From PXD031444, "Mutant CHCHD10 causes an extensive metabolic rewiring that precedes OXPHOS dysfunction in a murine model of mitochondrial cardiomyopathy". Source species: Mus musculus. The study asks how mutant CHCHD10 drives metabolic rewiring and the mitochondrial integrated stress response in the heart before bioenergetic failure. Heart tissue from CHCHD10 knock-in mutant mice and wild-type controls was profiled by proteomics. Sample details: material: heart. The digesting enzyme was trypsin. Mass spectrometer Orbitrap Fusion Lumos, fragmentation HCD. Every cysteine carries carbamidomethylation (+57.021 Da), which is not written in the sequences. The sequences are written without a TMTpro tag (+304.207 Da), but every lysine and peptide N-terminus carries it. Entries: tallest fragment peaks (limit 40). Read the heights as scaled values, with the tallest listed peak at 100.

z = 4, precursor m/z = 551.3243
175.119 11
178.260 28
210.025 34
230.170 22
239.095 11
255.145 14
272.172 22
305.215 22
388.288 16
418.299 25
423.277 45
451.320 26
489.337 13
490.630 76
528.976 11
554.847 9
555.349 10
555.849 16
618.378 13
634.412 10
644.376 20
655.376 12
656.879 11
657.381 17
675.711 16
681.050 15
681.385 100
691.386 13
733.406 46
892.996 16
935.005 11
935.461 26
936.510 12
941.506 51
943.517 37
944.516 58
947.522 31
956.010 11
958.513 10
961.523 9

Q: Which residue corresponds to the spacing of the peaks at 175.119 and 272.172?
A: Between the peaks lies a gap of 97.053, matching proline (P), for which the residue mass is 97.053.

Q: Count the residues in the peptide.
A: The peptide has 11 residues.

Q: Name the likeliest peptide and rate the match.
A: LAEDSDKMKPR (firm, 99%)

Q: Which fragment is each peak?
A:
175.119 y1
255.145 y2-NH3
272.172 y2
305.215 intact tag
418.299 b1
423.277 y5 3+
489.337 b2
490.630 y7 3+
528.976 y8 3+
618.378 b3
634.412 y5 2+
644.376 b9 3+
733.406 b4
892.996 y10 2+
935.461 b6

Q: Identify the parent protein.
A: Arsenite methyltransferase (As3mt, Q91WU5), residues 350 to 360.

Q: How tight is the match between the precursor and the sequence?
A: The m/z should be 551.3238 in theory, so the error is +1.0 ppm.